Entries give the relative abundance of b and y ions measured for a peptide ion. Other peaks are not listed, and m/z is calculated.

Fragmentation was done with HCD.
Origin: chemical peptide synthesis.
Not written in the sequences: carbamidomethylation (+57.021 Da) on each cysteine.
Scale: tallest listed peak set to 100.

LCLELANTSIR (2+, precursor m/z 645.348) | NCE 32
175.119 19 y1
274.122 73 b2
387.206 12 b3
476.283 4 y4
516.249 12 b4
590.326 26 y5
661.363 55 y6
774.447 55 y7
903.489 71 y8
1016.573 100 y9
1176.604 5 y10

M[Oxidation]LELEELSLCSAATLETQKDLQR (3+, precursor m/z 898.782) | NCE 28
175.119 11 y1
261.127 90 b2
390.169 100 b3
416.262 13 y3
503.253 23 b4
616.336 7 y10²⁺
632.296 22 b5
651.854 10 y11²⁺
730.889 8 y13²⁺
761.339 16 b6
810.904 26 y14²⁺
867.446 26 y15²⁺
874.423 11 b7
888.490 12 y7
910.962 45 y16²⁺
967.504 25 y17²⁺
1017.532 12 y8
1032.026 37 y18²⁺
1096.547 38 y19²⁺
1130.616 8 y9
1153.089 40 y20²⁺
1217.610 34 y21²⁺
1231.664 13 y10
1302.701 14 y11

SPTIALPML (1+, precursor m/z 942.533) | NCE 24
360.195 16 y3
470.261 31 b5
473.279 9 y4
583.345 100 b6
811.438 10 b8

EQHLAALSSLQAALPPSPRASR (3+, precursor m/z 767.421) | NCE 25
175.119 4 y1
258.108 7 b2
395.167 29 b3
434.243 21 y8²⁺
490.785 3 y9²⁺
508.251 24 b4
561.823 3 y11²⁺
579.289 12 b5
625.330 4 b12²⁺
625.852 5 y12²⁺
650.326 9 b6
660.849 2 b13²⁺
682.394 43 y13²⁺
725.910 9 y14²⁺
763.410 7 b7
769.426 37 y15²⁺
770.427 11 y7
825.968 28 y16²⁺
850.442 6 b8
861.487 45 y17²⁺
867.480 11 y8
897.005 100 y18²⁺
953.547 43 y19²⁺
1022.077 23 y20²⁺

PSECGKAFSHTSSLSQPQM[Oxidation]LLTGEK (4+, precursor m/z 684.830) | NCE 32
147.113 21 y1
185.092 15 b2
314.135 10 b3
333.177 13 y3
434.225 36 y4
516.773 100 y9²⁺
526.240 14 b15³⁺
547.309 22 y5
601.767 11 b11²⁺
645.283 11 b12²⁺
660.393 12 y6
688.799 28 b13²⁺
745.341 27 b14²⁺
788.857 35 b15²⁺
852.886 57 b16²⁺
1032.539 41 y9

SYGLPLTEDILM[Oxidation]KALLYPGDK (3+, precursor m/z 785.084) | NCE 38
147.113 5 y1
251.103 52 b2
262.140 6 y2
308.124 100 b3
319.161 11 y3
416.214 89 y4
421.208 2 b4
576.310 1 y10²⁺
579.277 20 y5
632.852 1 y11²⁺
692.361 6 y6
805.445 5 y7
811.429 1 y14²⁺
861.953 3 y15²⁺
876.483 7 y8
967.021 4 y17²⁺
1004.578 5 y9
1151.613 3 y10
1264.697 3 y11

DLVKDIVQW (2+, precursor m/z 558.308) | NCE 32
205.097 84 y1
229.118 51 b2
328.187 27 b3
333.156 16 y2
432.224 2 y3
456.282 64 b4
571.309 59 b5
684.393 100 b6
783.461 45 b7
788.430 11 y6
887.499 12 y7
911.520 13 b8

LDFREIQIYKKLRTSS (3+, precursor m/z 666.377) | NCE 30
106.050 4 y1
193.082 5 y2
229.118 15 b2
346.208 10 y6²⁺
410.256 25 y7²⁺
450.231 12 y4
451.740 31 b7²⁺
491.788 28 y8²⁺
508.282 7 b8²⁺
548.330 8 y9²⁺
563.315 51 y5
668.901 6 y11²⁺
691.410 100 y6
717.909 16 b11²⁺
733.422 8 y12²⁺
774.414 22 b6
819.505 69 y7
885.007 7 y14²⁺
902.473 52 b7
942.521 9 y15²⁺
982.568 38 y8
1015.557 38 b8
1095.652 10 y9
1178.620 22 b9

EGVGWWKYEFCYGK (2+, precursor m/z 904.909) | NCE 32
147.113 26 y1
187.071 25 b2
204.134 70 y2
286.140 9 b3
343.161 16 b4
367.198 69 y3
527.228 45 y4
529.241 17 b5
568.264 13 b9²⁺
640.792 5 y9²⁺
674.297 52 y5
715.320 18 b6
733.832 18 y10²⁺
762.342 38 y11²⁺
803.339 35 y6
803.345 35 b12²⁺
811.877 11 y12²⁺
840.387 19 y13²⁺
843.415 4 b7
966.403 100 y7
1006.478 12 b8
1094.498 88 y8
1135.521 20 b9
1280.577 73 y9
1282.589 11 b10
1442.620 3 b11
1523.678 12 y11

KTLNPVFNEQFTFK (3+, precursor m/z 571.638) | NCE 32
147.113 10 y1
229.142 4 b4²⁺
230.150 1 b2
271.652 1 y4²⁺
277.668 14 b5²⁺
294.181 16 y2
327.203 4 b6²⁺
335.682 1 y5²⁺
343.234 3 b3
395.229 27 y3
457.277 100 b4
530.759 1 y8²⁺
542.297 23 y4
554.330 39 b5
580.293 1 y9²⁺
628.819 1 y10²⁺
653.398 31 b6
670.356 13 y5
710.367 1 b12²⁺
799.398 12 y6
800.466 7 b7
913.441 20 y7
1060.510 37 y8
1171.611 1 b10

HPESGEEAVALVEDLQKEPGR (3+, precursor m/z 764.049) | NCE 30
235.119 59 b2
329.193 100 y3
458.236 24 y4
468.707 60 b9²⁺
504.225 32 b10²⁺
536.275 23 y9²⁺
560.767 21 b11²⁺
586.331 30 y5
642.351 21 y11²⁺
714.389 42 y6
827.473 27 y7
837.337 30 b8
942.500 34 y8
963.992 28 y18²⁺
1007.443 49 b10
1071.543 41 y9
1077.040 34 y20²⁺
1170.611 27 y10

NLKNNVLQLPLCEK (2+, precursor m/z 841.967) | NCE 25
147.113 5 y1
228.134 12 b2
276.155 8 y2
356.229 10 b3
436.186 12 y3
470.272 11 b4
584.315 10 b5
646.323 100 y5
683.383 32 b6
728.403 70 y12²⁺
759.407 34 y6
768.914 3 b13²⁺
784.945 14 y13²⁺
796.468 18 b7
887.466 24 y7
924.526 21 b8
1000.550 47 y8
1037.610 47 b9
1099.618 10 y9
1213.661 9 y10
1247.747 4 b11
1327.704 40 y11